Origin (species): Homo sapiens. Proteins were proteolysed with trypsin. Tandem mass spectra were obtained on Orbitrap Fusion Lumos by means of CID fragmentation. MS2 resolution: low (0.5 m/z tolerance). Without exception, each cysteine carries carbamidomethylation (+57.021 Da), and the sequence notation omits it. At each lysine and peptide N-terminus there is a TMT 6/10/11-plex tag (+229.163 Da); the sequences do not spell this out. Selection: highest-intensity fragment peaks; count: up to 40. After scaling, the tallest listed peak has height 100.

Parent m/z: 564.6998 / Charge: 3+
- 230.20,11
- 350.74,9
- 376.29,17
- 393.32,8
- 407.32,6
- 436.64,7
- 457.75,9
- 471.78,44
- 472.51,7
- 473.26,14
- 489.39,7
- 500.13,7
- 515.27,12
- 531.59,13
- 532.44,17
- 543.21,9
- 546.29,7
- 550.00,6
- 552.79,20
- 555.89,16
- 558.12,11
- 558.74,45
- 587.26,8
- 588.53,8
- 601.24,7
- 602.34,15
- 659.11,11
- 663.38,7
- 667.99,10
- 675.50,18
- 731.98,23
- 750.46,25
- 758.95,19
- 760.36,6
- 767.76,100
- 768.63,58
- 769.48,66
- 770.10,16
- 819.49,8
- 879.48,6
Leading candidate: LKLESSSLK, probability 0.99
Modifications: only the fixed ones; Chemical formula: C68[13C]12H141N14[15N]3O21; Theoretical neutral mass: 1691.0802 Da; Share of listed intensity explained: 26%; Bonds covered: 7 of 8; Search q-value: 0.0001; From protein: Telomere-associated protein RIF1 (RIF1, Q5UIP0); Location: 1026-1034; Measured neutral mass: 1691.078 Da
Peaks accounted for:
m/z 376.29: y1
m/z 489.39: y2
m/z 663.38: y4
m/z 750.46: y5
m/z 879.48: y6
m/z 675.50: y8(2+)
m/z 350.74: b2(2+)
m/z 407.32: b3(2+)
m/z 471.78: b4(2+)
m/z 515.27: b5(2+)
m/z 602.34: b7(2+)
m/z 659.11: b8(2+)
m/z 550.00: b6-H2O(2+)